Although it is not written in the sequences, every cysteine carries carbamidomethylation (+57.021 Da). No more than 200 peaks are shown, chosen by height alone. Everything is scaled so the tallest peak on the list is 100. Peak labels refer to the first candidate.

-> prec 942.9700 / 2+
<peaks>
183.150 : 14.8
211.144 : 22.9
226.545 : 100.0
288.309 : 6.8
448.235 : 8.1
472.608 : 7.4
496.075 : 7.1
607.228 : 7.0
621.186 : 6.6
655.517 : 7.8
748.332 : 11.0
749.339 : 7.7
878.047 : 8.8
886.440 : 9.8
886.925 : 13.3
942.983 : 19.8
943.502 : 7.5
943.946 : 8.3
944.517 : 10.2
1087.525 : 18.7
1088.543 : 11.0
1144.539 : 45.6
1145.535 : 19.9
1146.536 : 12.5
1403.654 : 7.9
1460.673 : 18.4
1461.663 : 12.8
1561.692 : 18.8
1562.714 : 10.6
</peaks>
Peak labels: 448.235 = y3 +CIR | 748.332 = y6 +GQD | 1087.525 = y9 +PLE | 1144.539 = y10 +G | 1403.654 = y12 +CV | 1460.673 = y13 +G | 1561.692 = y14 +T | 886.440 = y16 2+ +PL | 211.144 = b2 +LP | 183.150 = a2 | 749.339 = y6 isotope | 1145.535 = y10 isotope | 1146.536 = y10 2nd isotope
Assignment: LPLTGCVGPLEGQDCIR
P(correct): 0.99
PTMs: only the fixed ones | Chemical formula: C79H133N23O26S2 | Monoisotopic mass: 1883.9234 Da | Mass error: +1.1 ppm | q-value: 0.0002 | From protein: amidase (FOMPIDRAFT_1113035, S8EMD2) | Residues: 251-267 | Measured neutral mass: 1883.925 Da | Stretches of unproven order: C6-V7, P9-E11, G12-D14, C15-R17

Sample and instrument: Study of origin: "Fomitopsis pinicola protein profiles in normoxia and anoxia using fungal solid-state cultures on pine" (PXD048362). This one is from Fomitopsis pinicola. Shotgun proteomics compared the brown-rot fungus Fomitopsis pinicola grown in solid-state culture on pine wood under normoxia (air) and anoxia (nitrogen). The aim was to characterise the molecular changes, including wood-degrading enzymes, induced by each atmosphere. Proteolysis: trypsin. The instrument was Orbitrap Exploris 480.